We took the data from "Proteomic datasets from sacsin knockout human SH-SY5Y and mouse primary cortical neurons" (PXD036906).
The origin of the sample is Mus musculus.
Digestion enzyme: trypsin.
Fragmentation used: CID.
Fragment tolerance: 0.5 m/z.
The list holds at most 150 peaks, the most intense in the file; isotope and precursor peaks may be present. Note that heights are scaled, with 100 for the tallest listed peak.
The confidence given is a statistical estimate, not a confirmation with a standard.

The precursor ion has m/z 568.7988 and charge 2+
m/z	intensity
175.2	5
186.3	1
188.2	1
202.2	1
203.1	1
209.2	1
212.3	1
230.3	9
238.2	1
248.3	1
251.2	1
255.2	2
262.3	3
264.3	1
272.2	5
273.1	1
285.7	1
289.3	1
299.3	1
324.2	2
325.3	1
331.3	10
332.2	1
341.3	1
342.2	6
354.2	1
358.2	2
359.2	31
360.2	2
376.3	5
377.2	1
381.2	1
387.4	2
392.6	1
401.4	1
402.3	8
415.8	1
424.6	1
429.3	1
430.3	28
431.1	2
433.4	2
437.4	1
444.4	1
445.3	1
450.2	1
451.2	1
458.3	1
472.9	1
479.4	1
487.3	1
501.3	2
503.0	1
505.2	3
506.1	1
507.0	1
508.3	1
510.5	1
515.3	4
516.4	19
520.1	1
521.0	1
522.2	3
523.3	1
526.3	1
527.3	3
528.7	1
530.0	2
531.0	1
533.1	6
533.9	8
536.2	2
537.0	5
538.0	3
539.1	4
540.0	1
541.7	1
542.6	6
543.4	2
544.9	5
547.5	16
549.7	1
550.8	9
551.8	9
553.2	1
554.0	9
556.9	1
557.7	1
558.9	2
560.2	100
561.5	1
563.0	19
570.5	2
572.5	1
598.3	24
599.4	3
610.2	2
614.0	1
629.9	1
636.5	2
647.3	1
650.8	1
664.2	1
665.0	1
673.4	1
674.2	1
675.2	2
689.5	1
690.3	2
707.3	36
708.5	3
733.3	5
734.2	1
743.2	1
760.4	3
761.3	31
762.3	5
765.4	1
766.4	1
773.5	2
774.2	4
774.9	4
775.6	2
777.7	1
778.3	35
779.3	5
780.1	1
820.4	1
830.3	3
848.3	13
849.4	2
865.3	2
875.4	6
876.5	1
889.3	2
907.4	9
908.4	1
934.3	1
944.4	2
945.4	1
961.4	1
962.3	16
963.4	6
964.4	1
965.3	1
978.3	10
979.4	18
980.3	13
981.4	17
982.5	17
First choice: [TMT6plex]-EAPAYSNR (confidence 0.99)
PTMs: a TMT 6/10/11-plex tag on the N-terminus
Error: +0.5 ppm
Matched intensity: 38%
Bond coverage: 7 of 7
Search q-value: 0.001
Protein's organism: Mus musculus
Neutral mass: 1135.583 Da
Residues the ladder does not order: none
Fragment ions: 707.3 (y6) | 778.3 (y7) | 359.2 (b1) | 761.3 (b5) | 430.3 (b2) | 598.3 (b4) | 962.3 (b7) | 848.3 (b6) | 402.3 (a2) | 963.4 (b7 iso1) | 779.3 (y7 iso1) | 733.3 (a5) | 762.3 (b5 iso1) | 175.2 (y1) | 599.4 (b4 iso1) | 708.5 (y6 iso1) | 522.2 (y4-NH3) | 527.3 (b3) | 760.4 (y7-H2O) | 830.3 (b6-H2O) | 690.3 (y6-NH3) | 431.1 (b2 iso1) | 360.2 (b1 iso1) | 944.4 (b7-H2O) | 849.4 (b6 iso1) | 523.3 (y4-NH3 iso1)